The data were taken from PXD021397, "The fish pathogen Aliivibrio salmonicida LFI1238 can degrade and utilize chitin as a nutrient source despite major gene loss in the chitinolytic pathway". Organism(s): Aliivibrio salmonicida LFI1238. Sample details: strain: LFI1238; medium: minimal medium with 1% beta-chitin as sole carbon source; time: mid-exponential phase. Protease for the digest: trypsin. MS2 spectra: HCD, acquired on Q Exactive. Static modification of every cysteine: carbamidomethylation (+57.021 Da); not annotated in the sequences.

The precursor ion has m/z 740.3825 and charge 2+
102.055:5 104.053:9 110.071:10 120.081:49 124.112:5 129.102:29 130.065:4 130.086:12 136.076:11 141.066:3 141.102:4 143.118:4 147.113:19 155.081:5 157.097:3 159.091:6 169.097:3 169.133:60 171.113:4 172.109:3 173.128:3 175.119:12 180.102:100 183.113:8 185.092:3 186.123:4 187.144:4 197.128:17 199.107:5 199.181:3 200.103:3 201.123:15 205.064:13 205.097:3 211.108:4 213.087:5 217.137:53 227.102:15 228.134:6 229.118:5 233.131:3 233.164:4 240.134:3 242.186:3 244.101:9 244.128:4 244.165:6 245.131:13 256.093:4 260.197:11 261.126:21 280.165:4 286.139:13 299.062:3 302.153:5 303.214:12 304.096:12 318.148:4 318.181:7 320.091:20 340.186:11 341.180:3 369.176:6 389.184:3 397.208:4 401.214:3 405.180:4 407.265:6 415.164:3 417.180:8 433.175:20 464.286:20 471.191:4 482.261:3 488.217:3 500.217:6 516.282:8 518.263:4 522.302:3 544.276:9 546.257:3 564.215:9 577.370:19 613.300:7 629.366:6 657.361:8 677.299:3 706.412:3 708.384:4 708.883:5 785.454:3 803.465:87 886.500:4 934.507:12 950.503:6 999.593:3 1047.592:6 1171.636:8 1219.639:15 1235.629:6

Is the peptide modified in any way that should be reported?
Yes, it has oxidation on M2.

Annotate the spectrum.
  147.113 y1
  260.197 y2
  407.265 y3
  464.286 y4
  577.370 y5
  706.412 y6
  803.465 y7
  934.507 y8
  1047.592 y9
  1219.639 y11
  261.126 b2
  318.148 b3
  433.175 b4
  546.257 b5
  677.299 b6
  129.102 y1-18
  130.086 y1-17
  242.186 y2-18
  785.454 y7-18
  197.128 b2-64
  369.176 b4-64
  415.164 b4-18
  482.261 b5-64
  613.300 b6-64
  233.131 a2
  405.180 a4
  518.263 a5
  708.384 p-64^2
  286.139 int(GDL)
  318.181 int(LGF)
  320.091 int(M(+15.99)GD)
  340.186 int(PEL)
  397.208 int(PELG)
  417.180 int(GDLM)
  544.276 int(PELGF)
  657.361 int(PELGFL)
  102.055 imm. E
  104.053 imm. M
  120.081 imm. F
  708.883 p-64^2 13C

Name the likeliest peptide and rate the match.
{"IM(+15.99)GDLMPELGFLK": 0.99}

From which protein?
Exported protein (VSAL_I2192, B6EIK7), residues 316 to 328.

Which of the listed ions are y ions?
y1, y2, y3, y4, y5, y6, y7, y8, y9 and y11.

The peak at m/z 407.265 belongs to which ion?
The signal at m/z 407.265 is annotated y3: the last 3 residues (FLK), charge 1+.

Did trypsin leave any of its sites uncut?
No site was missed.